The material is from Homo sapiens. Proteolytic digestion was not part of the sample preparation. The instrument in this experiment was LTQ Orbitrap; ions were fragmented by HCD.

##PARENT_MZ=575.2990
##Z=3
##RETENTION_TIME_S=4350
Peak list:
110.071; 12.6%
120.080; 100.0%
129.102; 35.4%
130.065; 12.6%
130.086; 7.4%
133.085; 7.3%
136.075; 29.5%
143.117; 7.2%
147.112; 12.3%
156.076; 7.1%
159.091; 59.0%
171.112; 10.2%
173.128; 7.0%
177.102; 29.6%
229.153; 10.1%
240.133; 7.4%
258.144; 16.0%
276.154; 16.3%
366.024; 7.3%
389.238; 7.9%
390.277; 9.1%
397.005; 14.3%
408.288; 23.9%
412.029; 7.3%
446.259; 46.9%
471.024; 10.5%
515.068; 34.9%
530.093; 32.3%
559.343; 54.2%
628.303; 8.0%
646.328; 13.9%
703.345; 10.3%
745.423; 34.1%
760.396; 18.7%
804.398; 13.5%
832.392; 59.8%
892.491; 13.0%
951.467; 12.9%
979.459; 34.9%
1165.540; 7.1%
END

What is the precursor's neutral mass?
Subtract 1.00728 from the m/z and multiply the result by 3: 1722.875 Da.

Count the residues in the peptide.
Number of residues: 15.

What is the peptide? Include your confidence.
GFGRLDGEFWLGLEK
Match confidence: near certain, 99%

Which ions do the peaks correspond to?
- imm F, 120.080
- b8, 832.392
- imm W, 159.091
- y5, 559.343
- y4, 446.259
- y1-18, 129.102
- b9, 979.459
- y6, 745.423
- a2, 177.102
- y13(2+), 760.396
- y2, 276.154
- y2-18, 258.144
- b6, 646.328
- a8, 804.398
- y7, 892.491
- a9, 951.467
- y1, 147.112
- b7, 703.345
- int LG, 171.112
- y3, 389.238
- y1-17, 130.086
- int LG-28, 143.117
- b10, 1165.540

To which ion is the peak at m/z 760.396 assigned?
Peak m/z 760.396 -> y13(2+): the last 13 residues (GRLDGEFWLGLEK), charge 2+.

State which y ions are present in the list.
y1, y2, y3, y4, y5, y6, y7 and y13.

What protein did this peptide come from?
Angiopoietin-related protein 3 (ANGPTL3, Q9Y5C1), residues 305 to 319.